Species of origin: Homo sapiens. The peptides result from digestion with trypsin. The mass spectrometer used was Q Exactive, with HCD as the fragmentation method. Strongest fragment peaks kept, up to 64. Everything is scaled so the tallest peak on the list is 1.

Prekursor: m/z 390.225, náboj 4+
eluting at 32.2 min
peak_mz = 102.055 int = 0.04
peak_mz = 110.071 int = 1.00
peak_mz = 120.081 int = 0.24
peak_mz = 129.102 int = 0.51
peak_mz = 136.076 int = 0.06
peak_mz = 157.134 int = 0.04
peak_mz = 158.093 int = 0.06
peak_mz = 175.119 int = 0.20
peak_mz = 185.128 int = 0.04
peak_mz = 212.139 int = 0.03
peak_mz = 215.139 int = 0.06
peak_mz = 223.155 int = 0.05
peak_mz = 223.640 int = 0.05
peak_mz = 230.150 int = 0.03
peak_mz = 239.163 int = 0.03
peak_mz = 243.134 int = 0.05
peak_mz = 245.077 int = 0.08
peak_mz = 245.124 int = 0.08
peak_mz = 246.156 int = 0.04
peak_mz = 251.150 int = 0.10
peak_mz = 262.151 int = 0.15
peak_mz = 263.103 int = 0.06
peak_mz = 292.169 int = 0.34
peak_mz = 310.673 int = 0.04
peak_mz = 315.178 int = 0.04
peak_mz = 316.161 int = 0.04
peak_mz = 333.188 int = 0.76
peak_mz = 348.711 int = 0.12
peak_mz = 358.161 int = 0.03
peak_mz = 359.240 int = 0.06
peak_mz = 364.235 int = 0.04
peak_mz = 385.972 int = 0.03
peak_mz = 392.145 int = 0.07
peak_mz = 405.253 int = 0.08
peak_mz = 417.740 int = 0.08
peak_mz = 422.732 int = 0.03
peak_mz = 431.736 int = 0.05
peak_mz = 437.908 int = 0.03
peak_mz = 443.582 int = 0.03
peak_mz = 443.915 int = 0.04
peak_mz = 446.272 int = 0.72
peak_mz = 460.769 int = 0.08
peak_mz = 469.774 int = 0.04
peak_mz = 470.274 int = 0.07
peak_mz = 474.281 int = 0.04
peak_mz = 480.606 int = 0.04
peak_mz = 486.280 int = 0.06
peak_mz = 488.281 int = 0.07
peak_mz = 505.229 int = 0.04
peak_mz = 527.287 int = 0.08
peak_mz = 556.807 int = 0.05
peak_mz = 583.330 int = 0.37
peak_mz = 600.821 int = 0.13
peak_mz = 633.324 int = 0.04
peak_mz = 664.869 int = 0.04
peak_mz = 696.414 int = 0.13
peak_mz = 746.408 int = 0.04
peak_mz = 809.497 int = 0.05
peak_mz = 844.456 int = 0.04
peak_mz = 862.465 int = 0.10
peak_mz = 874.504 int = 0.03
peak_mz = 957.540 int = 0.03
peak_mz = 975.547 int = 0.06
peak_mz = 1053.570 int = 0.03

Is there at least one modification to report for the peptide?
No.

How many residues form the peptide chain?
13 residues.

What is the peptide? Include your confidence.
TKKFDELLHLASR 99%

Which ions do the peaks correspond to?
imm H (110.07); y3 (333.19); y4 (446.27); y5 (583.33); y5^2 (292.17); imm F (120.08); y1 (175.12); y2 (262.15); y6 (696.41); y10^2 (600.82); y6^2 (348.71); b7 (862.47); int(LH) (251.15); y9^2 (527.29); y8-H2O^2 (460.77); int(DE) (245.08); y7^2 (405.25); y2-NH3 (245.12); b8^2 (488.28); int(FDE) (392.15); b8 (975.55); y1-NH3 (158.09); int(EL-CO) (215.14); y12^3 (486.28); int(FD) (263.10); int(LH-CO) (223.16); b9^2 (556.81); y4^2 (223.64); b7^2 (431.74); y7 (809.50); int(EL) (243.13); b5^2 (310.67); y8^2 (469.77); y11^2 (664.87); y3-NH3 (316.16); imm E (102.06); int(LA) (185.13); b7-H2O (844.46); y3-H2O (315.18); int(FDEL) (505.23); y11^3 M+1 (443.92); int(LLH) (364.24); int(LA-CO) (157.13); int(DEL) (358.16); b8-H2O (957.54); b2 (230.15); y11^3 (443.58); y9 (1053.57); b7-H2O^2 (422.73); b2-H2O (212.14)

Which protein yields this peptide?
4'-phosphopantetheine phosphatase (PANK4, Q9NVE7), residues 232 to 244.

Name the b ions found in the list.
b2, b5, b7, b8 and b9.

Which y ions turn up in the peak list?
y1, y2, y3, y4, y5, y6, y7, y8, y9, y10, y11 and y12.

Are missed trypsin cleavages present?
n = 2; after K2 and K3.